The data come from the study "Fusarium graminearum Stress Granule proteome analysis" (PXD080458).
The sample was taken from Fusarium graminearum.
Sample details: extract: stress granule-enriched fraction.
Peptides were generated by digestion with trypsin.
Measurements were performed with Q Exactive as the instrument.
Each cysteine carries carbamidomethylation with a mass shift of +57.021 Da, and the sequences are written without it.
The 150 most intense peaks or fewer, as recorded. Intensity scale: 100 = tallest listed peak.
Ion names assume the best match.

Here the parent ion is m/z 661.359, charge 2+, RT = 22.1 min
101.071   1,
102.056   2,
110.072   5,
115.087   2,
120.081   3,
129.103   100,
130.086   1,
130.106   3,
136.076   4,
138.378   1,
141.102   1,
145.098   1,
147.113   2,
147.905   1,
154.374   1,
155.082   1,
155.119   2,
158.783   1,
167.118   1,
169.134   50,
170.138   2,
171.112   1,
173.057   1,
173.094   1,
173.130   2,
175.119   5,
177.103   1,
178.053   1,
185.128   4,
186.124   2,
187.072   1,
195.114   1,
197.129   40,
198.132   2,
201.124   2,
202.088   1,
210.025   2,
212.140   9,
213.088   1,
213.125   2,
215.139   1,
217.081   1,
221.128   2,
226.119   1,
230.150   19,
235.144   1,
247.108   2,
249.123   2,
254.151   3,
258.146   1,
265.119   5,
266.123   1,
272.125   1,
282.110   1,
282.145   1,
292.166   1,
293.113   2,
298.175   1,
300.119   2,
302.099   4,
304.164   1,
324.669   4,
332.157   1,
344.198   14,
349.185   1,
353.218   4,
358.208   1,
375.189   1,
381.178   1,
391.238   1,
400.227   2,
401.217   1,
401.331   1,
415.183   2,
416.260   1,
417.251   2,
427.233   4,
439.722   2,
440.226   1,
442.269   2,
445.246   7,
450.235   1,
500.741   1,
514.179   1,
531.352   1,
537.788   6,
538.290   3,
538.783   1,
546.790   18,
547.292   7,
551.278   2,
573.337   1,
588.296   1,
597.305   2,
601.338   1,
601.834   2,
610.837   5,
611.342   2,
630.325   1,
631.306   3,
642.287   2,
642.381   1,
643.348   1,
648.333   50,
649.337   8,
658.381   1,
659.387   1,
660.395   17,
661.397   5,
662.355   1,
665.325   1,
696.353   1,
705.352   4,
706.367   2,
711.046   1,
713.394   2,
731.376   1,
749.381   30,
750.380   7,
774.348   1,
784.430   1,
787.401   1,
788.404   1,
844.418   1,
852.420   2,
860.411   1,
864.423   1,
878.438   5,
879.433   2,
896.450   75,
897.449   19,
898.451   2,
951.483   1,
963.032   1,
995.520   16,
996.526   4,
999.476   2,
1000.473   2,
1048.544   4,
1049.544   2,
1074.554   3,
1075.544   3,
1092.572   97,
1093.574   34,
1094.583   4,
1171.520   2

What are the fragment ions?
175.119: y1 +R; 349.185: y3 +SS; 450.235: y4 +T; 551.278: y5 +T; 648.333: y6 +P; 324.669: y6 2+; 749.381: y7 +T; 375.189: y7 2+; 896.450: y8 +F; 995.520: y9 +V; 1092.572: y10 +P; 546.790: y10 2+; 610.837: y11 2+ +K; 230.150: b2 +TK; 573.337: b5 +PVF; 332.157: y3-NH3; 630.325: y6-H2O; 631.306: y6-NH3; 731.376: y7-H2O; 878.438: y8-H2O; 439.722: y8-H2O 2+; 1074.554: y10-H2O; 1075.544: y10-NH3; 537.788: y10-H2O 2+; 601.834: y11-H2O 2+; 212.140: b2-H2O; 213.125: b2-NH3; 169.134: int(PV-CO); 197.129: int(PV); 221.128: int(FT-CO); 249.123: int(FT); 344.198: int(PVF); 445.246: int(PVFT); 643.348: int(PVFTPT); 120.081: imm F; 170.138: int(PV-CO) isotope; 198.132: int(PV) isotope; 440.226: y8-H2O 2+ isotope; 538.290: y10-H2O 2+ isotope; 547.292: y10 2+ isotope; 611.342: y11 2+ isotope; 649.337: y6 isotope; 750.380: y7 isotope; 897.449: y8 isotope; 898.451: y8 2nd isotope; 996.526: y9 isotope; 1093.574: y10 isotope; 1094.583: y10 2nd isotope

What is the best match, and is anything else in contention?
TKPVFTPTTSSR
Confidence: 99%
Runners-up: none

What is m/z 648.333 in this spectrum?
Ion y6 is the peak at m/z 648.333: the last 6 residues (PTTSSR), charge 1+.

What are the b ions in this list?
b2 and b5.